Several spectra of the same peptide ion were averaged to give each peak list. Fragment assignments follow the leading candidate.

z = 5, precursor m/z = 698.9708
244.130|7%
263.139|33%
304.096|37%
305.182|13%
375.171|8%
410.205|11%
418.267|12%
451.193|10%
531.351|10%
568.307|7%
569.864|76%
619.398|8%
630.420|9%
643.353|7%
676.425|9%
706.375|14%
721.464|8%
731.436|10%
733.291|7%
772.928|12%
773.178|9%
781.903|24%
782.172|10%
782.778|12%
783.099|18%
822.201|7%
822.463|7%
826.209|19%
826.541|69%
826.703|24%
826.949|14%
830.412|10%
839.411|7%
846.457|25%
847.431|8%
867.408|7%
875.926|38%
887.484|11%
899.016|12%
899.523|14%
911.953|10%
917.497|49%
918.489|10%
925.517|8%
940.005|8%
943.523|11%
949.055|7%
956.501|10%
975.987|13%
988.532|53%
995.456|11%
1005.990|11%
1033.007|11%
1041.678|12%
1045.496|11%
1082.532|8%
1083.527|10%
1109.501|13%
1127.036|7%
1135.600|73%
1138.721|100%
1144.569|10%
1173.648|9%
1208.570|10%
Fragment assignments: [(305.18, "y3"), (418.27, "y4"), (531.35, "y5"), (630.42, "y6"), (826.54, "y8"), (1041.68, "y10"), (1138.72, "y11"), (569.86, "y11++"), (619.40, "y12++"), (822.46, "y15++"), (949.06, "y18++"), (783.10, "y22+++"), (925.52, "y26+++"), (304.10, "b3"), (830.41, "b8"), (1045.50, "b10"), (1144.57, "b11"), (875.93, "b17++"), (1005.99, "b19++"), (867.41, "b17-NH3++"), (244.13, "internal-DK"), (451.19, "internal-PTHD")]
Best match: GMDVADKISQVPTHDVGPYQN(+0.98)VPSKPVVILSAK (0.99)
Modifications: deamidation on N21 | Formula: C155H252N40O49S | Theoretical neutral mass: 3489.8178 Da | Explained intensity: 43% | Cleavages seen: 17 of 32 | From protein: Peptidyl-prolyl cis-trans isomerase A (ppiA, P0AFL3) | Protein positions: 155-187 | Taxon: Escherichia coli

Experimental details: Sample species: Escherichia coli. Fragment ions were generated by HCD.